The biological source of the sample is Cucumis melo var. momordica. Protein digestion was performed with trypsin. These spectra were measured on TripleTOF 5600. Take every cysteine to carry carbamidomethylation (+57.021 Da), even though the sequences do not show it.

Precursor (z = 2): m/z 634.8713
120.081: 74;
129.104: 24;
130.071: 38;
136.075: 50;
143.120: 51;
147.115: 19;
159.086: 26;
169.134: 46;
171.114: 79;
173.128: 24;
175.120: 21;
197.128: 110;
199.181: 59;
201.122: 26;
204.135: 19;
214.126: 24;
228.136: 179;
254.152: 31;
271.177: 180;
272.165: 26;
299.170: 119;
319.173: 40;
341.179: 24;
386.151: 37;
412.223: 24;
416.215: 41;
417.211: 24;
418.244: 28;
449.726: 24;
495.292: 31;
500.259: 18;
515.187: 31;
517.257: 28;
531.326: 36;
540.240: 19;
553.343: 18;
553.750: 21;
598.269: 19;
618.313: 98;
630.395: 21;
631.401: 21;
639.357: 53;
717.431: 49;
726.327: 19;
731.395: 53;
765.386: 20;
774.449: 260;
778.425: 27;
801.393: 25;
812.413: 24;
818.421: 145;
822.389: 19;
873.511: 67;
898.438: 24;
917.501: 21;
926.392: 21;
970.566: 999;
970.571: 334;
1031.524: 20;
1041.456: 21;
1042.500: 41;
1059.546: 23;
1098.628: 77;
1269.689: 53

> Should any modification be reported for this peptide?
Nope.

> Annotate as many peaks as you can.
175.12 is y1+ +R, 319.17 is y3+ +GS, 418.24 is y4+ +V, 531.33 is y5+ +I, 630.40 is y6+ +V, 717.43 is y7+ +S, 774.45 is y8+ +G, 873.51 is y9+ +V, 970.57 is y10+ +P, 1098.63 is y12+ +GA, 171.11 is b2+ +GL, 228.14 is b3+ +G, 299.17 is b4+ +A, 495.29 is b6+ +PV, 639.36 is b8+ +GS, 143.12 is a2+, 271.18 is a4+, 169.13 is PV-CO internal, 197.13 is PV internal, 254.15 is PVG internal

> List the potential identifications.
GLGAPVGSVIVGSR
Confidence: 99%
Next best: nothing close

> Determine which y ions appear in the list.
y1, y3, y4, y5, y6, y7, y8, y9, y10 and y12.

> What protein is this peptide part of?
Putative low-specificity L-threonine aldolase 1 (E5676_scaffold285G001110, A0A5D3BHD8), residues 208 to 221.